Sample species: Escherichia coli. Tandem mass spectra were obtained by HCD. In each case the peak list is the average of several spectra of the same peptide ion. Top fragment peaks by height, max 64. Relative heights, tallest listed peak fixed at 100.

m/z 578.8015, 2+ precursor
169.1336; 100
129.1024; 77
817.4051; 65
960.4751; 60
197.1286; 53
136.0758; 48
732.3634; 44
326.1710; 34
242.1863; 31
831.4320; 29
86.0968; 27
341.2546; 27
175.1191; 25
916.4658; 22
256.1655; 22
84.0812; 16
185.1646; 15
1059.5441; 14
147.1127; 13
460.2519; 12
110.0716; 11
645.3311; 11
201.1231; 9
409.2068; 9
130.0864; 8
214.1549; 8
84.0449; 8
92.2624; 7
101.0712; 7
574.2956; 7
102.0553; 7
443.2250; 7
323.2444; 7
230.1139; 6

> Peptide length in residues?
Number of residues: 11.

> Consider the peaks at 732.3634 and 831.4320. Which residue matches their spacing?
The step is 99.0686; valine (V) has residue mass 99.0684 and matches it.

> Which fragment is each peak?
175.1191: y1
460.2519: y4
574.2956: y5
645.3311: y6
732.3634: y7
831.4320: y8
960.4751: y9
1059.5441: y10
197.1286: b2
326.1710: b3
443.2250: y4-NH3
169.1336: a2
84.0449: imm. E-H2O
102.0553: imm. E

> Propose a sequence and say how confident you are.
- PVEVSANPSTR | almost certain